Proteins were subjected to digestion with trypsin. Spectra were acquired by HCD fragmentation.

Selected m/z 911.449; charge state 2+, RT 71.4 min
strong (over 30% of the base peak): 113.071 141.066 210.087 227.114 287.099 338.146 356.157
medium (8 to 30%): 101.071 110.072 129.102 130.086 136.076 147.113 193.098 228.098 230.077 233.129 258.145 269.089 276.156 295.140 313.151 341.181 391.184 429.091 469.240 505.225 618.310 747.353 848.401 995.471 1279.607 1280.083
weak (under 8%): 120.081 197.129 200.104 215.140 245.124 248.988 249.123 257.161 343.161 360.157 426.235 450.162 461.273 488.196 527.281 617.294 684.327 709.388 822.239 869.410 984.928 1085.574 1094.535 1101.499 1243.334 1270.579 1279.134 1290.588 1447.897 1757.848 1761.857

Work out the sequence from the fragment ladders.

For the precursor at m/z 911.449 in charge state 2+, the neutral mass is 1820.883 Da.

y ions, from the C-terminus, starting at water plus a proton (19.018):
y1 147.113: +128.095 = K
y2 276.156: +129.043 = E
y3 391.184: +115.028 = D
y4 505.225: +114.041 = N
y5 618.310: +113.085 = L/I
y6 747.353: +129.043 = E
y7 848.401: +101.048 = T
y8 995.471: +147.070 = F
y9 1094.535: +99.064 = V
Delta mass, final y ion to intact peptide (MH+): 727.36 = a gap, not read here

b series read N-terminus first; origin at a proton (1.007):
b1 141.066: +140.059 = P with the terminal +43.01
b2 228.098: +87.032 = S
b3 356.157: +128.059 = Q
b4 469.240: +113.083 = L/I

b 469.240 plus y 1094.535 differs from the neutral mass plus two protons by 259.12 = tentatively K + M, order unknown

The steps fix [+43.0058]-PSQL[gap 259.12]VFTELNDEK, where a mass stands for residues that they leave open. Any L could be I.

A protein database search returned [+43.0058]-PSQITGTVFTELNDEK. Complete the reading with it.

259.12 = TGT (calculated 259.117)
The whole peptide comes to 1820.879 Da, against 1820.883 measured.

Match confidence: very high, 99%
Ions assigned: imm. Q 101.071, a1 113.071, imm. F 120.081, y1-H2O 129.102, y1-NH3 130.086, b1 141.066, y1 147.113, int IT-H2O 197.129, a2 200.104, b2-H2O 210.087, int IT 215.140, b2 228.098, int ND 230.077, int FT 249.123, y2-H2O 258.145, y2 276.156, b3-H2O 338.146, int LND 343.161, b3 356.157, y3 391.184, b4 469.240, y4-NH3 488.196, y4 505.225, y5 618.310, y6 747.353, y7 848.401, y8 995.471, y9 1094.535